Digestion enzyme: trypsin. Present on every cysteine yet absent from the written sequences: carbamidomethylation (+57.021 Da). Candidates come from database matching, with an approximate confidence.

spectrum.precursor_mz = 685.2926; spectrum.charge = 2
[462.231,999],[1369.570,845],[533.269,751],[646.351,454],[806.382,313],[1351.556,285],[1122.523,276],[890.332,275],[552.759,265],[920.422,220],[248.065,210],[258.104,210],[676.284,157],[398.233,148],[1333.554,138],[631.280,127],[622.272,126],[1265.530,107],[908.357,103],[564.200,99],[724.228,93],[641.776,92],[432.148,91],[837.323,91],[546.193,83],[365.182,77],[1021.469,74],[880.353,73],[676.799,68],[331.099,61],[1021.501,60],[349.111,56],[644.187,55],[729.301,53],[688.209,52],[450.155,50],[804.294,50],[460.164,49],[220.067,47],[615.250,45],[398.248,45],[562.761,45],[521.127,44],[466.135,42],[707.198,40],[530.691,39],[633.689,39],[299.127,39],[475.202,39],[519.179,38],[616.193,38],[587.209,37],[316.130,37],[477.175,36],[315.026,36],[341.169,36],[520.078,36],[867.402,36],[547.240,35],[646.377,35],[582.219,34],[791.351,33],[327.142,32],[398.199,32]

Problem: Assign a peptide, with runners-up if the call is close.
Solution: SCTTNCLAPM(ox)AK (secure, 99%)

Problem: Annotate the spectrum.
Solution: y3 = 365.182 | y4 = 462.231 | y5 = 533.269 | y6 = 646.351 | y7 = 806.382 | y8 = 920.422 | y9 = 1021.469 | y10 = 1122.523 | y11^2 = 641.776 | b2 = 248.065 | b3 = 349.111 | b4 = 450.155 | b5 = 564.200 | b6 = 724.228 | b7 = 837.323 | b8 = 908.357 | y4-64 = 398.233 | y10-18^2 = 552.759 | y11-17 = 1265.530 | b3-18 = 331.099 | b4-18 = 432.148 | b5-18 = 546.193 | b6-17 = 707.198 | b8-18 = 890.332 | a8 = 880.353 | p-18^2 = 676.284 | p = 1369.570 | int APM(ox) = 316.130

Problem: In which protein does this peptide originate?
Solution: Glyceraldehyde-3-phosphate dehydrogenase C (gapC, P58072, Escherichia coli), residues 149 to 160.

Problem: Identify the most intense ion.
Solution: m/z: 462.231 | Ion: y4 | Description: the last 4 residues (PMAK), charge 1+

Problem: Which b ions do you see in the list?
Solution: b2, b3, b4, b5, b6, b7 and b8.

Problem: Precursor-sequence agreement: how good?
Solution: Calculated m/z: 685.2991; error: -9.4 ppm.